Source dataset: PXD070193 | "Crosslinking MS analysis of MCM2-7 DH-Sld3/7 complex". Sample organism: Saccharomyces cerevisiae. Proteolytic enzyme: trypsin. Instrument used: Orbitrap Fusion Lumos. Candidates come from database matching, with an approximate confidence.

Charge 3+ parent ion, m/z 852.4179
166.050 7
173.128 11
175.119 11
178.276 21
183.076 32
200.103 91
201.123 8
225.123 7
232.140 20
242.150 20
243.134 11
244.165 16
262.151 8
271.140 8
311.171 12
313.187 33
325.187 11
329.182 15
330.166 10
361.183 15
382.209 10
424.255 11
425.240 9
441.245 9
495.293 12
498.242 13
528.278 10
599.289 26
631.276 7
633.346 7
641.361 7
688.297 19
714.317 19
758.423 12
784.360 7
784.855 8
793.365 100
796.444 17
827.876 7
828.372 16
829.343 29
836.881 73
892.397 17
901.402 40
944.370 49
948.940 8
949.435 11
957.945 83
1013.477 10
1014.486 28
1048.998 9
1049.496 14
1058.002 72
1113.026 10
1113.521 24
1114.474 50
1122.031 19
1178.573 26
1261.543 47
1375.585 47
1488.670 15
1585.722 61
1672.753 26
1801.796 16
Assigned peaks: 175.119 y1, 232.140 y2, 361.183 y3, 498.242 y4, 599.289 y5, 714.317 y6, 829.343 y7, 944.370 y8, 1114.474 y9, 1261.543 y10, 631.276 y10^2, 1375.585 y11, 688.297 y11^2, 1488.670 y12, 1585.722 y13, 793.365 y13^2, 1672.753 y14, 836.881 y14^2, 1801.796 y15, 901.402 y15^2, 957.945 y16^2, 1014.486 y17^2, 1058.002 y18^2, 1122.031 y19^2, 1178.573 y20^2, 200.103 b2, 313.187 b3, 441.245 b4, 528.278 b5, 641.361 b6, 784.360 y13-H2O^2, 784.855 y13-NH3^2, 827.876 y14-H2O^2, 828.372 y14-NH3^2, 892.397 y15-H2O^2, 948.940 y16-H2O^2, 949.435 y16-NH3^2, 1048.998 y18-H2O^2, 1049.496 y18-NH3^2, 1113.026 y19-H2O^2, 1113.521 y19-NH3^2, 183.076 b2-NH3, 173.128 internal SI-CO, 201.123 internal SI, 225.123 internal IE-H2O, 242.150 internal QL, 243.134 internal IE, 311.171 internal LQS-H2O, 325.187 internal PLN, 329.182 internal LQS, 330.166 internal IES
Peptide: AQLQSIIESPLNFK[Acetyl]DDDTHEGR - strong, 90%
Modifications: acetylation on K14
Molecular formula: C109H171N31O40
Mass error: +0.7 ppm
Bonds covered: 20 of 21
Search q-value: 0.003
Protein's organism: Saccharomyces cerevisiae